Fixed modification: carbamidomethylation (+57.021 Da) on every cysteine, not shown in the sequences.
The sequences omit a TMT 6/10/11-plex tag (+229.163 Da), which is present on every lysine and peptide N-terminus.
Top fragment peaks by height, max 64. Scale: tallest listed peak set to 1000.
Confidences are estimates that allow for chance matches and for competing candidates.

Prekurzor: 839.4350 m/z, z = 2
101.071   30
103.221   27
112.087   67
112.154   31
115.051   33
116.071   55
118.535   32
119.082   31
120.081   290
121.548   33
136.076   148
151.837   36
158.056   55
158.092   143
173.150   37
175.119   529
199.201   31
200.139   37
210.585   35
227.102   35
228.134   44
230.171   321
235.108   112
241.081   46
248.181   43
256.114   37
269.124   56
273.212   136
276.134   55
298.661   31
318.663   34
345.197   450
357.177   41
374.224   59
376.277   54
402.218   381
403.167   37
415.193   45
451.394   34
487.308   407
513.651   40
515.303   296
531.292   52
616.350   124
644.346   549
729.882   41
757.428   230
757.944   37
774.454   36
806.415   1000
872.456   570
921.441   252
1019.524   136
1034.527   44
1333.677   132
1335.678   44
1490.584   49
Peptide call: DGIEIN[+0.9840]FQVQER (99%)
Mods: deamidation on N6
Elemental formula: C70[13C]4H117N18[15N]O25
Theoretical neutral mass: 1676.8573 Da
Matched intensity: 81%
Bond coverage: 9 of 11
Protein: Titin (Ttn, A2ASS6)
Species: Mus musculus
Precursor neutral mass: 1676.855 Da
Order taken from the database: V9-E11
Fragment ions: 101.071 -> Q immonium, 112.087 -> R-NH3 immonium, 120.081 -> F immonium, 158.092 -> y1-NH3, 175.119 -> y1, 200.139 -> internal-QV-CO, 228.134 -> internal-QV, 230.171 -> tag ion, 276.134 -> internal-FQ, 345.197 -> b1, 357.177 -> internal-VQE, 374.224 -> a2, 402.218 -> b2, 415.193 -> y3-NH3, 487.308 -> a3, 515.303 -> b3, 531.292 -> y4, 616.350 -> a4, 644.346 -> b4, 757.428 -> b5, 806.415 -> y6, 872.456 -> b6, 921.441 -> y7, 1019.524 -> b7, 1034.527 -> y8, 1333.677 -> y11

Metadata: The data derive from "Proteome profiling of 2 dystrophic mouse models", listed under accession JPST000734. Origin (species): Mus musculus. Recorded for this sample: strain: C57BL/6 background; material: tibialis anterior muscle; health: mixed: healthy and Duchenne muscular dystrophy models; multiplexed genotypes: wild type, mdx, mdx52 (3 mice each); fraction: IEF fraction 01. Proteins were subjected to digestion with trypsin. Acquisition details: instrument Q Exactive, fragmentation HCD.